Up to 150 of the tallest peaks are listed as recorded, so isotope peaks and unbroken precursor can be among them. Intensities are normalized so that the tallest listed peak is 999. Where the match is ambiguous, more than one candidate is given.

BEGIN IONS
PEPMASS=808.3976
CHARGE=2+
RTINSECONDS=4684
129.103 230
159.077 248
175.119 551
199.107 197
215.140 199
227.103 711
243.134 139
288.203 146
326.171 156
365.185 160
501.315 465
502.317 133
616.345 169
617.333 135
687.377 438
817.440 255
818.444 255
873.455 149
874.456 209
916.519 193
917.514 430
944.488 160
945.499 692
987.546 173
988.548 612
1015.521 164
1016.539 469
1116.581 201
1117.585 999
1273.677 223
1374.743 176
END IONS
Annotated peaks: 175.119: y(1), 501.315: y(5), 502.317: y(5) M+1, 616.345: y(6), 687.377: y(7), 873.455: y(8), 944.488: y(9), 1015.521: y(10)
Interpretation: TSPEWAAWAN[+0.9840]GVAVR, 98%
PTMs: deamidation on N10
Molecular formula: C73H106N20O22
Monoisotopic mass: 1614.7791 Da
Error: +1.0 ppm
Bond coverage: 7 of 14
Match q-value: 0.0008
Order not shown by the fragments: T1-W5, G11-V14

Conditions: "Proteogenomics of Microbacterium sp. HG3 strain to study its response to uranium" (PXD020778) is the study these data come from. Sample origin: Microbacterium sp. Experimental condition: strain: HG3. The protease here was trypsin. The data come from Q Exactive HF.